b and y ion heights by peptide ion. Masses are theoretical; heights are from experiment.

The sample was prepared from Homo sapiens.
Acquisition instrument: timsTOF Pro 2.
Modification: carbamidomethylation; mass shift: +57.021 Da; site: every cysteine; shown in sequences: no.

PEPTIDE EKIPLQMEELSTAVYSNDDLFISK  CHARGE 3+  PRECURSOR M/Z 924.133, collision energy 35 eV
234.145 87 y2
607.381 50 y5
722.408 64 y6
735.879 27 b13++
785.413 100 b14++
837.435 62 y7
866.945 51 b15++
951.478 32 y8
969.507 77 b8
1024.996 33 b18++
1038.510 30 y9
1098.550 37 b9
1201.573 52 y10
1212.586 33 b21++
1300.642 11 y11
1559.759 58 y14

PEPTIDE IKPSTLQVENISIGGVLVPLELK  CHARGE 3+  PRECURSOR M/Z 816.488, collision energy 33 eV
242.186 22 b2
389.239 30 y3
527.319 39 b5
555.811 25 b10++
599.376 51 y5
612.353 44 b11++
612.882 58 y12++
655.869 39 b12++
669.424 22 y13++
698.445 100 y6
712.411 26 b13++
740.922 42 b14++
768.461 13 b7
769.433 55 b15++
811.529 39 y7
818.967 36 b16++
840.501 30 y16++
867.530 15 b8
875.509 30 b17++
910.597 47 y8
925.043 31 b18++
967.619 29 y9
996.572 21 b9
1024.640 32 y10
1094.633 34 b21++
1103.638 27 y21++
1110.615 18 b10
1137.724 21 y11
1223.699 51 b11
1224.756 33 y12
1310.731 22 b12

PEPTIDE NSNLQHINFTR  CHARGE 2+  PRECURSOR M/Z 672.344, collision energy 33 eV
557.268 100 b5
650.362 87 y5
694.327 97 b6
787.421 90 y6
915.480 39 y7

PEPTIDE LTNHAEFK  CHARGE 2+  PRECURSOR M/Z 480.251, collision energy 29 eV
215.139 20 b2
294.181 27 y2
423.224 40 y3
466.241 20 b4
494.261 27 y4
537.278 41 b5
631.320 100 y5
666.321 38 b6
745.363 65 y6
813.389 34 b7
846.410 75 y7

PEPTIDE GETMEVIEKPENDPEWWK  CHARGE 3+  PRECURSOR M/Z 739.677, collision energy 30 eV
288.119 55 b3
552.243 20 y8++
600.770 64 y9++
647.271 91 b6
648.314 9 y4
664.817 93 y10++
729.338 21 y11++
736.832 86 b13++
745.367 56 y5
760.355 61 b7
785.880 91 y12++
835.415 61 y13++
860.394 39 y6
889.397 26 b8
899.936 100 y14++
965.456 56 y15++
974.437 9 y7
1015.980 55 y16++
1017.492 48 b9
1035.959 68 b17++
1200.532 21 y9
1328.627 42 y10

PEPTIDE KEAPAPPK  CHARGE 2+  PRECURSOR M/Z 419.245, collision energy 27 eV
244.166 89 y2
258.145 43 b2
329.182 59 b3
341.218 100 y3
412.255 29 y4
426.235 15 b4
497.272 93 b5
509.308 75 y5
580.345 99 y6
594.325 41 b6
691.377 37 b7
709.388 60 y7